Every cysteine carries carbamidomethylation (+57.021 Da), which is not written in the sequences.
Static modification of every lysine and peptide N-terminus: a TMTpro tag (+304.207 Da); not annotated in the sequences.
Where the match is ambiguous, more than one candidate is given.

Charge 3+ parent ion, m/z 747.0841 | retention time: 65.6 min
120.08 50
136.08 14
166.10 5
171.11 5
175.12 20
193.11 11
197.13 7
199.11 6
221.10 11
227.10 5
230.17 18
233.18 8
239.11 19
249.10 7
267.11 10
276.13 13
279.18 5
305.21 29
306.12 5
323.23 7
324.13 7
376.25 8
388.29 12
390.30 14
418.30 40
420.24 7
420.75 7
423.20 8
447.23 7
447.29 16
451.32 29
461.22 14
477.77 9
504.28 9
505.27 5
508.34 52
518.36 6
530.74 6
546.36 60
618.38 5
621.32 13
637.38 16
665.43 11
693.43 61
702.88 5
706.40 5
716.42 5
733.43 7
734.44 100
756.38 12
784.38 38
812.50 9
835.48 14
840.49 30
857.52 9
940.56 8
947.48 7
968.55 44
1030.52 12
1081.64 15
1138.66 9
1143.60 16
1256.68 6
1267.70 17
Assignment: LQFFQIGEHTPEGK (99%)
Precursor error: +0.5 ppm | Bonds covered: 13 of 13 | Protein's organism: Rattus norvegicus | Residues whose order the peaks leave open: none
Fragment annotation:
120.08,imm F
171.11,int(IG)
199.11,int(TP)
221.10,int(HT-H2O)
227.10,int(PE)
239.11,int(HT)
249.10,int(EH-H2O)
267.11,int(EH)
276.13,int(QF)
305.21,tag ion
306.12,int(GEH-H2O)
324.13,int(GEH)
390.30,a1
418.30,b1
423.20,int(QFF)
451.32,y1
477.77,y6-H2O(2+)
508.34,y2
518.36,a2
546.36,b2
637.38,y3
665.43,a3
693.43,b3
702.88,b9(2+)
716.42,y4-H2O
734.44,y4
812.50,a4
835.48,y5
840.49,b4
940.56,a5
968.55,b5
1081.64,b6
1138.66,b7
1267.70,b8

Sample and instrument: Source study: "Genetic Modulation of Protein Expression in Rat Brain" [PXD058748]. The sample originates from Rattus norvegicus. Recorded for this sample: material: whole brain. Proteins were proteolysed with trypsin. Setup: Orbitrap Fusion, HCD.